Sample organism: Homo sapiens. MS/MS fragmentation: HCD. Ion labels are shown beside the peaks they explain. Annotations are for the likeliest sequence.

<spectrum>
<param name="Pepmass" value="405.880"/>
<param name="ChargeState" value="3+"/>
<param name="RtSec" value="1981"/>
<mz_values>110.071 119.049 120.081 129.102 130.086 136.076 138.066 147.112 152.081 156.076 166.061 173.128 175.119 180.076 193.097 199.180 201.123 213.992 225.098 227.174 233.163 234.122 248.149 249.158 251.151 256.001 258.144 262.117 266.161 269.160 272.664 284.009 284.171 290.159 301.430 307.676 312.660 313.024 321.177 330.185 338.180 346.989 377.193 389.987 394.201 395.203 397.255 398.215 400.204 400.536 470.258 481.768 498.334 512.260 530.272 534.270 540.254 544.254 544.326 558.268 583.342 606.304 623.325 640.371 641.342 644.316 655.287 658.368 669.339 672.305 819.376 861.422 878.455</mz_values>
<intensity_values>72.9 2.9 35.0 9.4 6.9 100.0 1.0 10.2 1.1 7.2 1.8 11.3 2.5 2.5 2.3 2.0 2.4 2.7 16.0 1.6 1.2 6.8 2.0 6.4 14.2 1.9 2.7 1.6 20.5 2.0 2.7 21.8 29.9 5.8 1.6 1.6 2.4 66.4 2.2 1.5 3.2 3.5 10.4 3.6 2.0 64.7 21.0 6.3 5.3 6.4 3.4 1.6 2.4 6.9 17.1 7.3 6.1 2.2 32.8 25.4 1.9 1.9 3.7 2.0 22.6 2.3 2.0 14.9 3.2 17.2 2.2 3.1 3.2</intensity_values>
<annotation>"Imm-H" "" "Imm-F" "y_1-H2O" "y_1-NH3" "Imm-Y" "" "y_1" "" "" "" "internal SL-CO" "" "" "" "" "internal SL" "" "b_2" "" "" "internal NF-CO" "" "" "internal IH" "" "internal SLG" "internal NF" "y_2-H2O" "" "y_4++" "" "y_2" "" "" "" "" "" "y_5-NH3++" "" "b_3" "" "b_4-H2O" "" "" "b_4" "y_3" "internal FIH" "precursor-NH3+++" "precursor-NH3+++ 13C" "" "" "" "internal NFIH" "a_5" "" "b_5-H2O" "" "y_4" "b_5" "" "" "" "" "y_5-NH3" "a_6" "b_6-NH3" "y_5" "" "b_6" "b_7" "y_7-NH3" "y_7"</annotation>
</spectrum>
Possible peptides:
1) HSLGYNFIHK | 99%
Theoretical neutral mass: 1214.6196 Da
Bonds covered: 8 of 9
Source protein: Ras-specific guanine nucleotide-releasing factor RalGPS2 (RALGPS2, Q86X27)
Protein positions: 342-351
Measured neutral mass: 1214.618 Da
Residues whose order the peaks leave open: H1-S2